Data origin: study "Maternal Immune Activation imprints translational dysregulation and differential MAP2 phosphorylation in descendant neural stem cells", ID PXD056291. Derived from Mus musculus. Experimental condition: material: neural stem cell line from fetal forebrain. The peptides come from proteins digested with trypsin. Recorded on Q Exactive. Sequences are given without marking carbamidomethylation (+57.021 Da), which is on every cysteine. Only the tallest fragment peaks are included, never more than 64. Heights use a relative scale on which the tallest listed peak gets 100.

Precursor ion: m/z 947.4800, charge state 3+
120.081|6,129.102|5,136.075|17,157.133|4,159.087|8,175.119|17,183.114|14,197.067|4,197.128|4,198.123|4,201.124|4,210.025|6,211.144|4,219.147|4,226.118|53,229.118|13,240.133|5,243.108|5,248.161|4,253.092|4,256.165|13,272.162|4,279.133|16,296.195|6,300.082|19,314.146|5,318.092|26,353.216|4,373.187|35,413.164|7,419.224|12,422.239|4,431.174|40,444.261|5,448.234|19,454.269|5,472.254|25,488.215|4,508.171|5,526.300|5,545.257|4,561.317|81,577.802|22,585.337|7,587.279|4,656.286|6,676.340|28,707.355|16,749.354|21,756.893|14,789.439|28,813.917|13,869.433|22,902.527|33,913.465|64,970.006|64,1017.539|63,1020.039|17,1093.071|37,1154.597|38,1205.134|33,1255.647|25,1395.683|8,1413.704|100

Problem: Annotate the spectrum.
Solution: 1413.704 is y12, 561.317 is y4, 913.465 is y16^2+, 970.006 is y17^2+, 1017.539 is y8, 226.118 is int. PQ, 431.174 is b4, 1154.597 is y9, 1093.071 is y19^2+, 373.187 is int. PQF, 676.340 is y5, 318.092 is int. N(deam)SD, 1255.647 is y10, 472.254 is int. PQFV, 577.802 is y9^2+, 869.433 is y15-NH3^2+, 448.234 is y3, 300.082 is int. N(deam)SD-H2O, 175.119 is y1, 707.355 is y12^2+, 756.893 is y13^2+, 229.118 is b2, 813.917 is y14^2+, 585.337 is int. PQFVL, 413.164 is b4-H2O, 120.081 is imm F, 656.286 is b6, 243.108 is int. QN, 314.146 is int. AQN, 198.123 is int. PQ-CO, 253.092 is int. HD, 488.215 is int. DPQF, 201.124 is a2

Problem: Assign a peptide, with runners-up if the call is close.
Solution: LN(deam)SDPQFVLAQNVGTTHDLLDICLR
Posterior probability: 98%
Not ruled out: n/a

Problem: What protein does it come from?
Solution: Bleomycin hydrolase (Blmh, Q8R016), residues 18 to 42.

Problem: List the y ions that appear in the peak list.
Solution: y1, y3, y4, y5, y8, y9, y10, y12, y13, y14, y16, y17 and y19.

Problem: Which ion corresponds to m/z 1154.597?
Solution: The ion at m/z 1154.597 is y9, corresponding to the last 9 residues (HDLLDICLR), charge 1+.

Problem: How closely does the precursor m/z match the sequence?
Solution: The expected m/z is 947.4798, making the error +0.3 ppm.